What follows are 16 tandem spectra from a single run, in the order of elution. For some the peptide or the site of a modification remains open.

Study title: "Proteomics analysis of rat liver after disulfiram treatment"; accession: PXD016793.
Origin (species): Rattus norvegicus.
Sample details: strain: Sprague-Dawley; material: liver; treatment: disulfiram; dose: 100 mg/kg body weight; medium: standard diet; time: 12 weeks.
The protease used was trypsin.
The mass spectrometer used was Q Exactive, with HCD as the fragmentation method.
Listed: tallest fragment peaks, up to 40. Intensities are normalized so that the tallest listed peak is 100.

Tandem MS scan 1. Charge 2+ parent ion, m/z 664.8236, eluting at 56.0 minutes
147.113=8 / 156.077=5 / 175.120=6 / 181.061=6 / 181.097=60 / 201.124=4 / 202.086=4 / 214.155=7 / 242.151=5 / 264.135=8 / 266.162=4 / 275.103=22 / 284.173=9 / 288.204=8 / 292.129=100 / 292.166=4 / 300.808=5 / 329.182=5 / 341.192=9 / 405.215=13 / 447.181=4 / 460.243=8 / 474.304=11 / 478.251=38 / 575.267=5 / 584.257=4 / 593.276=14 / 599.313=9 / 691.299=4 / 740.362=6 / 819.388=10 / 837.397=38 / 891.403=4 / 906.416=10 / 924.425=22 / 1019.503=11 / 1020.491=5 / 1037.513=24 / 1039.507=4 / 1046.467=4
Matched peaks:
m/z 147.113: y1
m/z 284.173: y2
m/z 341.192: y3
m/z 478.251: y4
m/z 593.276: y5
m/z 837.397: y7
m/z 924.425: y8
m/z 1037.513: y9
m/z 292.129: b2
m/z 405.215: b3
m/z 266.162: y2-H2O
m/z 460.243: y4-H2O
m/z 906.416: y8-H2O
m/z 1019.503: y9-H2O
m/z 1020.491: y9-NH3
m/z 275.103: b2-NH3
m/z 264.135: a2
m/z 201.124: internal LS
m/z 214.155: internal QL-CO
m/z 242.151: internal QL
m/z 329.182: internal QLS
Assignment: YQLSPFN[Deamidated]HGHK (99%)

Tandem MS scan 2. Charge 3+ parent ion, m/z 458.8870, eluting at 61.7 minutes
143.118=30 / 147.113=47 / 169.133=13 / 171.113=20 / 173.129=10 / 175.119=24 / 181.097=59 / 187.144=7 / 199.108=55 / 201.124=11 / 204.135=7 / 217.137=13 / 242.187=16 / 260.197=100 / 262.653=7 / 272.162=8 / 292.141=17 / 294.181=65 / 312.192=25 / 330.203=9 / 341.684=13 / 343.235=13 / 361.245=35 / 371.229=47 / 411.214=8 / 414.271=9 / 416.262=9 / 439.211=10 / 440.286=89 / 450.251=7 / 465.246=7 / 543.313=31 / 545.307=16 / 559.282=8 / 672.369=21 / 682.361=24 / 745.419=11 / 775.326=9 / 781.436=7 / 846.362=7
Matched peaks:
m/z 147.113: y1
m/z 294.181: y2
m/z 465.246: y4
m/z 292.141: b3
m/z 439.211: b4
m/z 411.214: a4
Assignment: PGHFLDENGNFK (70%)

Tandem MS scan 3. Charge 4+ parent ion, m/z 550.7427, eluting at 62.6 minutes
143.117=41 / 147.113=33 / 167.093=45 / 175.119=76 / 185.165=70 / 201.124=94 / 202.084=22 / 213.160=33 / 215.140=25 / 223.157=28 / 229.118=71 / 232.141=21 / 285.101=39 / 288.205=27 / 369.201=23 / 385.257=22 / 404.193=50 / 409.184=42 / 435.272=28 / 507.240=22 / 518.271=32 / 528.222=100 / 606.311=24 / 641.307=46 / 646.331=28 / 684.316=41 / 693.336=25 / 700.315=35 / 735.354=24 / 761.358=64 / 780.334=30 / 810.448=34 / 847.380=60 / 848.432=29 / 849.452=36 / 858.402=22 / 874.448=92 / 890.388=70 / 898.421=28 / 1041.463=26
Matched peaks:
m/z 175.119: y1
m/z 232.141: y2
m/z 369.201: y3
m/z 684.316: y5
m/z 847.380: y6
m/z 1041.463: y7
m/z 700.315: y11++
m/z 780.334: y12++
m/z 285.101: b2
m/z 528.222: b5
m/z 641.307: b6
m/z 409.184: internal DVH[Carbamidomethyl]
Assignment: M[Oxidation]HSVGIC[Carbamidomethyl]GSDVH[Carbamidomethyl]YWEHGR (85%)
Protein's organism: Rattus norvegicus

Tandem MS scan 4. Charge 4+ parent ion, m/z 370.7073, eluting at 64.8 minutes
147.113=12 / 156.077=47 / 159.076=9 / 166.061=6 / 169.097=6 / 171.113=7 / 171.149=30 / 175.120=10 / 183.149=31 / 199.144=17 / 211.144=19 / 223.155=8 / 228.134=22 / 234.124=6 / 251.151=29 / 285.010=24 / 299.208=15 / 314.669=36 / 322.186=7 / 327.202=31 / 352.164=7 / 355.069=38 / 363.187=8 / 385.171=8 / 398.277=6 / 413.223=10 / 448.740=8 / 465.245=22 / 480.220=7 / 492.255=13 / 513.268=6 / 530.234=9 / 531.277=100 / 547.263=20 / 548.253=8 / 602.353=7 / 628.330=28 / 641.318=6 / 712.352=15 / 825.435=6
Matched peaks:
m/z 156.077: y1
m/z 641.318: y4
m/z 712.352: y5
m/z 825.435: y6
m/z 413.223: y6++
m/z 448.740: y7++
m/z 492.255: y8++
m/z 199.144: b2
m/z 327.202: b4
m/z 171.149: a2
m/z 299.208: a4
m/z 228.134: internal VAG
Assignment: VVAGVASALAH[Carbamidomethyl]KYH (40%); or VVAGVASALAHK[Carbamidomethyl]YH (35%)

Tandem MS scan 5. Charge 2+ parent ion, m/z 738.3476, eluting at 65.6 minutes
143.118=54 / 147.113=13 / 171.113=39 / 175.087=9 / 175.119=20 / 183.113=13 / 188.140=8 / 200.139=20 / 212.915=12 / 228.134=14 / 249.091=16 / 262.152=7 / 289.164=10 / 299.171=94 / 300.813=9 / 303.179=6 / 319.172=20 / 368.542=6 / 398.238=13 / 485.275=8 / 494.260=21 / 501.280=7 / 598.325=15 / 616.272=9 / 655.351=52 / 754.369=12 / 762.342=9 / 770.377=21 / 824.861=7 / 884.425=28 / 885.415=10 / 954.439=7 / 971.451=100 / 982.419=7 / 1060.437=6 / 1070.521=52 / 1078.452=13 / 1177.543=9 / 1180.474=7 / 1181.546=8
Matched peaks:
m/z 175.119: y1
m/z 262.152: y2
m/z 319.172: y3
m/z 762.342: y7
m/z 1078.452: y10
m/z 1177.543: y11
m/z 171.113: b2
m/z 299.171: b3
m/z 398.238: b4
m/z 485.275: b5
m/z 884.425: b9
m/z 1060.437: y10-H2O
m/z 143.118: a2
m/z 200.139: internal QV-CO
m/z 228.134: internal QV
Assignment: GIQVSNDGP[Oxidation]C[Carbamidomethyl]LGSR (70%)

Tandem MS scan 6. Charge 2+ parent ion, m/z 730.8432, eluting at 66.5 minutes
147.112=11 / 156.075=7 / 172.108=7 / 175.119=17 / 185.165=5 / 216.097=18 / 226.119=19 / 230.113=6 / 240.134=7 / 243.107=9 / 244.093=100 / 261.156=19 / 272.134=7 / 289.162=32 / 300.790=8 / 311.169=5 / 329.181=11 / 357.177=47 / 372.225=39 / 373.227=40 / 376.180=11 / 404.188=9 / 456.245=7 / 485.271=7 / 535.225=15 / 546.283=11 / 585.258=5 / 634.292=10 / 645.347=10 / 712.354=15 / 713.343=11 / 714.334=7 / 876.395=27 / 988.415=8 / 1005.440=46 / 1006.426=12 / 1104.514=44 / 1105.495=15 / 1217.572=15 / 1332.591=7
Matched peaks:
m/z 175.119: y1
m/z 289.162: y2
m/z 404.188: y3
m/z 535.225: y4
m/z 634.292: y5
m/z 876.395: y7
m/z 1005.440: y8
m/z 1104.514: y9
m/z 1217.572: y10
m/z 244.093: b2
m/z 357.177: b3
m/z 456.245: b4
m/z 272.134: y2-NH3
m/z 988.415: y8-NH3
m/z 216.097: a2
m/z 329.181: a3
m/z 243.107: internal NQ
Assignment: [Carbamidomethyl]-ADIVENQVMDNR (70%)

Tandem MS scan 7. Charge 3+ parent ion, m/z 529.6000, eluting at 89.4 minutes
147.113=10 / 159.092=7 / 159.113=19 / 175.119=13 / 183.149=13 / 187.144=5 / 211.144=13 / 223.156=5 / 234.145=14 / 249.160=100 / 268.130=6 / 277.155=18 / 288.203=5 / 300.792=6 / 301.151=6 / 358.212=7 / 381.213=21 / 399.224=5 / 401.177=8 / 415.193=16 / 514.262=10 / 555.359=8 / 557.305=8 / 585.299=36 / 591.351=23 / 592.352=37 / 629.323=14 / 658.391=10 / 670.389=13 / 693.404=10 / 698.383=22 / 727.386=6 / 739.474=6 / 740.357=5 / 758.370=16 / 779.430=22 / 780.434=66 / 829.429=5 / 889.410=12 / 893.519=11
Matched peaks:
m/z 147.113: y1
m/z 301.151: y3
m/z 415.193: y4
m/z 629.323: y6
m/z 758.370: y7
m/z 889.410: y8
m/z 401.177: b3
m/z 514.262: b4
m/z 585.299: b5
m/z 698.383: b6
m/z 829.429: b7
m/z 740.357: y7-H2O
m/z 557.305: a5
m/z 670.389: a6
Assignment: RDEIAIMETINN[Ammonia-loss]GK (45%); or RDEIAIMETIN[Ammonia-loss]NGK (30%)

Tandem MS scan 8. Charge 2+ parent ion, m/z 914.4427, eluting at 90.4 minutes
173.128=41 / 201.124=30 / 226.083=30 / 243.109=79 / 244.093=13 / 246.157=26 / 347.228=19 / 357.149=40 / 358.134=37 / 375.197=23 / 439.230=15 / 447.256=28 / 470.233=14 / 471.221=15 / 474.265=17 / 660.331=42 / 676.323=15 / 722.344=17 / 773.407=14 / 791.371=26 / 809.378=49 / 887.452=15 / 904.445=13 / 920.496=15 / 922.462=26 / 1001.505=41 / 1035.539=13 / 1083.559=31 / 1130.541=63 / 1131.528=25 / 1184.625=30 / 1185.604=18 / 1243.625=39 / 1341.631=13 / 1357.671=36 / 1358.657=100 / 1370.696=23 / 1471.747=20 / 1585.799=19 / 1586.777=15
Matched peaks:
m/z 246.157: y2
m/z 375.197: y3
m/z 474.265: y4
m/z 660.331: y6
m/z 773.407: y7
m/z 887.452: y8
m/z 1001.505: y9
m/z 1130.541: y10
m/z 1243.625: y11
m/z 1358.657: y12
m/z 1471.747: y13
m/z 1585.799: y14
m/z 243.109: b2
m/z 357.149: b3
m/z 470.233: b4
m/z 1341.631: y12-NH3
m/z 226.083: b2-NH3
m/z 809.378: b7-H2O
m/z 244.093: internal EN
m/z 358.134: internal ENN
m/z 471.221: internal QNIN[Deamidated]
Assignment: NQNIN[Deamidated]LENNLGEVEAR (90%); or NQN[Deamidated]INLENNLGEVEAR (5%)
Protein's organism: Rattus norvegicus

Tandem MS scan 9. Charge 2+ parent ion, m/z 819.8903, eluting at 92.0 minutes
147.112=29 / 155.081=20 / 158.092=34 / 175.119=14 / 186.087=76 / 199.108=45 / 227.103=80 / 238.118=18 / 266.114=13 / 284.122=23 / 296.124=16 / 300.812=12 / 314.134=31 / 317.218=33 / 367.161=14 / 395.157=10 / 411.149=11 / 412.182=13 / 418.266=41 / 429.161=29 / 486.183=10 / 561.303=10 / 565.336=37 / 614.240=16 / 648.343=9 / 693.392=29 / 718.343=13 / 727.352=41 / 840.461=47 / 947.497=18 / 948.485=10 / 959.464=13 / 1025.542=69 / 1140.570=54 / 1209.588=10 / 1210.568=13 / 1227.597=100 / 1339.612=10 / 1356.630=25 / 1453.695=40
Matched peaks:
m/z 147.112: y1
m/z 317.218: y3
m/z 418.266: y4
m/z 565.336: y5
m/z 693.392: y6
m/z 840.461: y7
m/z 1025.542: y9
m/z 1140.570: y10
m/z 1227.597: y11
m/z 1356.630: y12
m/z 1453.695: y13
m/z 727.352: y13++
m/z 186.087: b2
m/z 412.182: b4
m/z 614.240: b6
m/z 1209.588: y11-H2O
m/z 1210.568: y11-NH3
m/z 1339.612: y12-NH3
m/z 718.343: y13-H2O++
m/z 158.092: a2
m/z 155.081: internal GP
m/z 199.108: internal PE-CO
m/z 227.103: internal PE
m/z 266.114: internal GPE-H2O
m/z 284.122: internal GPE
m/z 296.124: internal PES-H2O
m/z 314.134: internal PES
m/z 429.161: internal PESD
m/z 486.183: internal PESDG
Assignment: [Carbamidomethyl]-AGPESDGQFQFTGIK (70%)

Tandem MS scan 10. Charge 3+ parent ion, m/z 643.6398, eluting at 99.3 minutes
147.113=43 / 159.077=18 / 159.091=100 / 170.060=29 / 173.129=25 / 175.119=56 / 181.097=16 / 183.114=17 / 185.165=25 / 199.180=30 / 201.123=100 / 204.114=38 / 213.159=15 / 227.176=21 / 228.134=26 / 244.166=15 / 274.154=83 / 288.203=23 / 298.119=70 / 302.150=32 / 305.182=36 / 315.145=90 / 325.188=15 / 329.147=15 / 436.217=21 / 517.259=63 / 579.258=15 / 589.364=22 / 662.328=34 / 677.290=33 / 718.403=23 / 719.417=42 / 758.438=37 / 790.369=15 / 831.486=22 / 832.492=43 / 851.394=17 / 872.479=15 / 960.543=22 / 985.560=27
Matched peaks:
m/z 147.113: y1
m/z 305.182: y3
m/z 517.259: y5
m/z 677.290: y6
m/z 790.369: y7
m/z 201.123: a2
Assignment: DLKQEDFQLLC[Carbamidomethyl]PDGTK with a sodium ion in place of a proton (+21.982 Da) (unlocalised) (40%)

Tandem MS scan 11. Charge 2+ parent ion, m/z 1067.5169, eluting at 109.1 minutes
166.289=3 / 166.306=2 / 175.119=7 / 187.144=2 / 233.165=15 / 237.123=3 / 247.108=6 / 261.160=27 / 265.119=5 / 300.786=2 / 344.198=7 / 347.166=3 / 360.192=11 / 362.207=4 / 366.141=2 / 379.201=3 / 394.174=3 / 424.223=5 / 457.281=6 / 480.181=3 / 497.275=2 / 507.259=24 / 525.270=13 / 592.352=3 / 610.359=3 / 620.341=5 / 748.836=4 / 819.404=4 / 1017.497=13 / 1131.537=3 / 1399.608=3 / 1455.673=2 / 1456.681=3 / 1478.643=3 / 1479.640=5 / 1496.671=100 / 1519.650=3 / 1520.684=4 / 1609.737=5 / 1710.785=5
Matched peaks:
m/z 175.119: y1
m/z 347.166: y3
m/z 819.404: y8
m/z 1017.497: y10
m/z 1131.537: y11
m/z 1399.608: y14
m/z 1496.671: y15
m/z 748.836: y15++
m/z 1609.737: y16
m/z 1710.785: y17
m/z 261.160: b2
m/z 424.223: b3
m/z 525.270: b4
m/z 1478.643: y15-H2O
m/z 1479.640: y15-NH3
m/z 507.259: b4-H2O
m/z 620.341: b5-H2O
m/z 233.165: a2
m/z 497.275: a4
m/z 237.123: internal YT-CO
m/z 247.108: internal YT-H2O
m/z 265.119: internal YT
m/z 366.141: internal PNGN[Ammonia-loss]
m/z 480.181: internal PNGN[Ammonia-loss]N
Assignment: FLYTIPNGN[Ammonia-loss]NPTGNSLTGDR (40%); or FLYTIPN[Ammonia-loss]GNNPTGNSLTGDR (35%)

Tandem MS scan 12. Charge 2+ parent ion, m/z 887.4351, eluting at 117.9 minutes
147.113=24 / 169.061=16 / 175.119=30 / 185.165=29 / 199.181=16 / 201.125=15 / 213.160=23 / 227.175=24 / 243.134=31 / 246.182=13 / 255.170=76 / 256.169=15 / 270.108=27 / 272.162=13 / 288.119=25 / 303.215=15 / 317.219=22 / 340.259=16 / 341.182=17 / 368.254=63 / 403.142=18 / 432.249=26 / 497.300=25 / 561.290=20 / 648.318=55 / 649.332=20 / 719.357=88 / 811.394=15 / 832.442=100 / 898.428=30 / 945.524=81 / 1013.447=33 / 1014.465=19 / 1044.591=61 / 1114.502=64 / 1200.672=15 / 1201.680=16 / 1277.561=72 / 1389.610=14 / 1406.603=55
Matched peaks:
m/z 175.119: y1
m/z 303.215: y2
m/z 432.249: y3
m/z 561.290: y4
m/z 811.394: y6
m/z 898.428: y7
m/z 1013.447: y8
m/z 1114.502: y9
m/z 1277.561: y10
m/z 1406.603: y11
m/z 255.170: b2
m/z 368.254: b3
m/z 497.300: b4
m/z 227.175: a2
m/z 340.259: a3
m/z 243.134: internal LE
Assignment: [Formyl]-LLLEYTDSSYEEKR (90%)

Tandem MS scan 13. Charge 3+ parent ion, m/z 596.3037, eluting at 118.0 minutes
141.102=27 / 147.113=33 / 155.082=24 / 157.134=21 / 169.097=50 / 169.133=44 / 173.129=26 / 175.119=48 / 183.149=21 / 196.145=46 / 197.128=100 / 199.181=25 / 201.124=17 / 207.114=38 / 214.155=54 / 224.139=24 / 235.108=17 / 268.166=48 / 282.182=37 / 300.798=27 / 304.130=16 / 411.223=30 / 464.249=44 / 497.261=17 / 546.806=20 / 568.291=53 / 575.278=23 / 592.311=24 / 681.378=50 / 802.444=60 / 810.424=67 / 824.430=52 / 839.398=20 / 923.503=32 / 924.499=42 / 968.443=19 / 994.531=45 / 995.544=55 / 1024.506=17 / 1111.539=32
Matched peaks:
m/z 147.113: y1
m/z 464.249: y4
m/z 592.311: y5
m/z 802.444: y7
m/z 1024.506: y9
m/z 1111.539: y10
m/z 575.278: y5-NH3
m/z 224.139: b2-H2O
m/z 214.155: a2
Assignment: QLSFSLSAEPIQGPYK plus a sodium ion in place of a proton (+21.982 Da), site not determined (40%)

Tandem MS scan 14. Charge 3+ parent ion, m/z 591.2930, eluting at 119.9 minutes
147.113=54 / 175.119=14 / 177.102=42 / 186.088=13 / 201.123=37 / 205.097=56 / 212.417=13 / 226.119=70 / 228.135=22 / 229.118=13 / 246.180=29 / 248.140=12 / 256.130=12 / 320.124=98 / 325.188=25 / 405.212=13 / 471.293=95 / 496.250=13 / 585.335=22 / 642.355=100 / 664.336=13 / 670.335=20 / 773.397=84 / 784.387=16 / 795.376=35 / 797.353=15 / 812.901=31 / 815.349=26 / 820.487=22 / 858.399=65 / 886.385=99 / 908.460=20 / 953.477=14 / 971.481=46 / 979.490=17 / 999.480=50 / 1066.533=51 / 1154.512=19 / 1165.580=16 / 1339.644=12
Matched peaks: no ion series assigned
Assignment: no confident match

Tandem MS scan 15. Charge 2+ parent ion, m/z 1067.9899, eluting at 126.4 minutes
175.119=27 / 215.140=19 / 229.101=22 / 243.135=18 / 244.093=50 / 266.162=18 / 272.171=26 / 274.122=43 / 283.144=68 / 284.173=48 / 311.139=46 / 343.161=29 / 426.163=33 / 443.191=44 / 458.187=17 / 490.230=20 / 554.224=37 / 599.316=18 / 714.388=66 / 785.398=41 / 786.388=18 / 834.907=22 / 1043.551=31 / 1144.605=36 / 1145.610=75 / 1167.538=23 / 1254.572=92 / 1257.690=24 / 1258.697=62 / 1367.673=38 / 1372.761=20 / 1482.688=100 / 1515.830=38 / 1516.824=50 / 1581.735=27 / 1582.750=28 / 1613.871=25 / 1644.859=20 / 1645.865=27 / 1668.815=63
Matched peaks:
m/z 284.173: y2
m/z 599.316: y5
m/z 785.398: y6
m/z 1167.538: y10
m/z 1254.572: y11
m/z 1367.673: y12
m/z 1482.688: y13
m/z 1581.735: y14
m/z 311.139: b2
m/z 426.163: b3
m/z 554.224: b4
m/z 266.162: y2-H2O
m/z 283.144: a2
m/z 343.161: internal DQV
m/z 458.187: internal DQVD
m/z 490.230: internal FDQV
m/z 1582.750: y14 isotope
Assignment: YFDQVDISN[Ammonia-loss]GLDWSLDHK (70%)

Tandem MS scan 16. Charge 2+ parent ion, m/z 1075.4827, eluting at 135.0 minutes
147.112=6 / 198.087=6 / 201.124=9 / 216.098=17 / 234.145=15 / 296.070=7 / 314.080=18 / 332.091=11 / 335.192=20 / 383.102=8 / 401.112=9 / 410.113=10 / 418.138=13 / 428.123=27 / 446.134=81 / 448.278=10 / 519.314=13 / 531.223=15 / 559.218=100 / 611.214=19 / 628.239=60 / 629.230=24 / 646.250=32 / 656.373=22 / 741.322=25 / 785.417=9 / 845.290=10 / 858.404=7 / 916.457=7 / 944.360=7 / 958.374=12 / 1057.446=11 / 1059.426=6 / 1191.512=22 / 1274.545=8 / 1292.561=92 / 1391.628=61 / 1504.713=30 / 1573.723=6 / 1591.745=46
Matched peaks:
m/z 147.112: y1
m/z 234.145: y2
m/z 335.192: y3
m/z 448.278: y4
m/z 519.314: y5
m/z 656.373: y6
m/z 785.417: y7
m/z 916.457: y8
m/z 1191.512: y10
m/z 1292.561: y11
m/z 1391.628: y12
m/z 1504.713: y13
m/z 1591.745: y14
m/z 332.091: b3
m/z 446.134: b4
m/z 559.218: b5
m/z 646.250: b6
m/z 858.404: b8
m/z 1274.545: y11-H2O
m/z 1573.723: y14-H2O
m/z 314.080: b3-H2O
m/z 428.123: b4-H2O
m/z 628.239: b6-H2O
m/z 629.230: b6-NH3
m/z 741.322: b7-H2O
m/z 1057.446: b10-NH3
m/z 418.138: a4
m/z 531.223: a5
m/z 198.087: internal TN-H2O
m/z 201.124: internal LS
m/z 216.098: internal TN
Assignment: C[Pyro-carbamidomethyl]STNLSLVTDC[Carbamidomethyl]MEHALTSK (70%)